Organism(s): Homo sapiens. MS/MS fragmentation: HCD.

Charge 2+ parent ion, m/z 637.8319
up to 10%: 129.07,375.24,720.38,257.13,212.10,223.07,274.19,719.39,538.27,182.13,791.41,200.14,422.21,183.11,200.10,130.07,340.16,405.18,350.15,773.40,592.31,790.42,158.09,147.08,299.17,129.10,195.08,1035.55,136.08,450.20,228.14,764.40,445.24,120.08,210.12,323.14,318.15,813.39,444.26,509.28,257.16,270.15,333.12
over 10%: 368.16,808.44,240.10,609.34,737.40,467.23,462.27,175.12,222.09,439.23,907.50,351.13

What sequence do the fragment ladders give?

The neutral mass is 1273.649 Da for the 2+ precursor at m/z 637.8319.

Take water plus a proton (19.018) as the start and read the y series from the C-terminus:
y1 175.12: +156.10 = R
y2 274.19: +99.07 = V
y3 375.24: +101.05 = T
y4 462.27: +87.03 = S
y5 609.34: +147.07 = F
y6 737.40: +128.06 = Q
y7 808.44: +71.04 = A
y8 907.50: +99.06 = V
Remainder from the last y ion to MH+: 367.16 = an open gap

b series from the N-terminal end, starting value H+ (1.007):
b? 240.10: +239.09 = an open gap
b? 368.16: +128.06 = Q
b? 467.23: +99.07 = V
b? 538.27: +71.04 = A
b? 813.39: +275.12 = a gap that may be F + Q, or K + M(+15.99) (this step gives no order)

Combined: (239.09 Da)QVAQFSTVR. These steps give only the mass of each gap.

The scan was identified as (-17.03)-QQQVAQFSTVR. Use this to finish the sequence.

239.09: (-17.03)-QQ, 239.091 by calculation
The whole peptide comes to 1273.641 Da, against 1273.649 measured.

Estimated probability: 99%
Matched peaks:
368.16  b3
808.44  y7
240.10  b2
609.34  y5
737.40  y6
467.23  b4
462.27  y4
175.12  y1
222.09  b2-H2O
439.23  a4
907.50  y8
351.13  b3-NH3
375.24  y3
720.38  y6-NH3
257.13  internal-QQ
212.10  a2
223.07  b2-NH3
274.19  y2
719.39  y6-H2O
538.27  b5
791.41  y7-NH3
200.14  internal-QV-CO
200.10  internal-AQ
340.16  a3
350.15  b3-H2O
592.31  y5-NH3
790.42  y7-H2O
158.09  y1-NH3
299.17  internal-QVA
450.20  b4-NH3
228.14  internal-QV
445.24  y4-NH3
120.08  F immonium
813.39  b7
444.26  y4-H2O
509.28  y9-H2O(2+)
257.16  y2-NH3